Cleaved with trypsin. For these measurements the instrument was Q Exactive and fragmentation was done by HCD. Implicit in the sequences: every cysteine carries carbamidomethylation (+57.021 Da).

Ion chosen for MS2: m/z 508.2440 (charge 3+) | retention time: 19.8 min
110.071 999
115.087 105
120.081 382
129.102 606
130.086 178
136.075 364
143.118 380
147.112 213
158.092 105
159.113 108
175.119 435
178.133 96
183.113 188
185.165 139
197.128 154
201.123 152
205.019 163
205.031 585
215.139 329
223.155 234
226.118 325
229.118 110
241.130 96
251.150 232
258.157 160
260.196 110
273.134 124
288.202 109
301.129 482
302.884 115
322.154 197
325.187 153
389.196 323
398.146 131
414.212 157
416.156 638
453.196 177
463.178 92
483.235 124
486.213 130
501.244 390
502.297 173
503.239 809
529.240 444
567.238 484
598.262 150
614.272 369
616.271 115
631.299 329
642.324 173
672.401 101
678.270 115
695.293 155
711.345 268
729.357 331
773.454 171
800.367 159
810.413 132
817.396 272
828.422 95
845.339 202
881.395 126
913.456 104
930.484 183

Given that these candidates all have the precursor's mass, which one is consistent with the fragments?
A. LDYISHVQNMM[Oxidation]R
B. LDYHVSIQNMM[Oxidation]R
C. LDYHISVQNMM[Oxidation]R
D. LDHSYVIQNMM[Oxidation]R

C (LDYHISVQNMM[Oxidation]R).

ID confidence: 0.90
Close rivals: LDYHISVQNM[Oxidation]MR [0.10]
Ions assigned (best match): 175.119 y1, 322.154 y2, 453.196 y3, 567.238 y4, 695.293 y5, 881.395 y7, 229.118 b2, 529.240 b4, 642.324 b5, 729.357 b6, 828.422 b7, 158.092 y1-NH3, 258.157 y2-CH4SO, 389.196 y3-CH4SO, 503.239 y4-CH4SO, 631.299 y5-CH4SO, 678.270 y5-NH3, 817.396 y7-CH4SO, 930.484 y8-CH4SO, 711.345 b6-H2O, 810.413 b7-H2O, 201.123 a2, 501.244 a4, 414.212 internal YHI, 416.156 internal DYH, 110.071 Imm-H, 136.075 Imm-Y